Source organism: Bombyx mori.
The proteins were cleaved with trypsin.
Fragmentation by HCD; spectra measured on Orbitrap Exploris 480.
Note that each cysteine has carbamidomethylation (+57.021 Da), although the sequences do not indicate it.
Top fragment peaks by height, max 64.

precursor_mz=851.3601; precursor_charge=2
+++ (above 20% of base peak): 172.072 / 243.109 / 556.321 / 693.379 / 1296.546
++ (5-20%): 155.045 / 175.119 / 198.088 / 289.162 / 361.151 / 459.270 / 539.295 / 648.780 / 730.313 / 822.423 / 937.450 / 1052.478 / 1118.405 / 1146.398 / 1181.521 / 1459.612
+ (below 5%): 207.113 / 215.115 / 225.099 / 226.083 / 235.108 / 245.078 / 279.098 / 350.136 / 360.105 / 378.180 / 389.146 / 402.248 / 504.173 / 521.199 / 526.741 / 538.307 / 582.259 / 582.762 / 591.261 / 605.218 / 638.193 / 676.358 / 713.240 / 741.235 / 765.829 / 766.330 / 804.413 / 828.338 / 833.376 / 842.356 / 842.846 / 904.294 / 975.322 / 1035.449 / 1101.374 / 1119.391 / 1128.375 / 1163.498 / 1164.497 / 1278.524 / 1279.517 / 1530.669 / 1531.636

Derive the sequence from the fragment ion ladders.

The neutral mass calculated from the precursor m/z 851.3601 and charge 2+ is 1700.706 Da.

y series, C-terminal residue first, counted from water plus a proton (19.018):
y1 175.119: +156.101 = R
y2 289.162: +114.043 = N
y3 402.248: +113.086 = L/I
y4 459.270: +57.022 = G
y5 556.321: +97.051 = P
y6 693.379: +137.058 = H
y7 822.423: +129.044 = E
y8 937.450: +115.027 = D
y9 1052.478: +115.028 = D
y10 1181.521: +129.043 = E
y11 1296.546: +115.025 = D
y12 1459.612: +163.066 = Y
From the end of the y ladder to the whole peptide (MH+): 242.10 = possibly N + Q (order not shown)

b series read N-terminus first; origin at a proton (1.007):
b2 172.072: +171.065 = possibly G + N (order not shown)
b3 243.109: +71.037 = A
b5 521.199: +278.090 = possibly D + Y, or F + M, or M + M(+15.99) (order not shown)
b(n) 1146.398: +625.199 = a gap (residues unknown)

These steps get as far as {171.065}AYDEDDEHPGLNR, leaving the gaps open. L = Leu or Ile.

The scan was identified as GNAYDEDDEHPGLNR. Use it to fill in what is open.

171.065 Da is GN, whose residues add up to 171.064.
Whole peptide: calculated 1700.703 Da, measured 1700.706.

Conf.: firm
Fragment annotation:
b_2-NH3	155.045
b_2	172.072
y_1	175.119
internal-AY-CO	207.113
a_3	215.115
b_3-H2O	225.099
b_3-NH3	226.083
internal-AY	235.108
b_3	243.109
internal-DE	245.078
internal-YD	279.098
y_2	289.162
internal-AYD	350.136
internal-DED	360.105
b_4-NH3	389.146
y_3	402.248
y_4	459.270
b_5-NH3	504.173
b_5	521.199
y_9++	526.741
y_5-NH3	539.295
y_5	556.321
y_10-H2O++	582.259
y_10-H2O++ 13C	582.762
y_10++	591.261
y_11++	648.780
y_6-NH3	676.358
y_6	693.379
y_12++	730.313
y_13++	765.829
y_13++ 13C	766.330
y_7-H2O	804.413
y_7	822.423
p-H2O++	842.356
p-NH3++	842.846
y_8	937.450
y_9-NH3	1035.449
y_9	1052.478
a_10	1118.405
b_10	1146.398
y_10-NH3	1164.497
y_10	1181.521
y_11-NH3	1279.517
y_11	1296.546
y_12	1459.612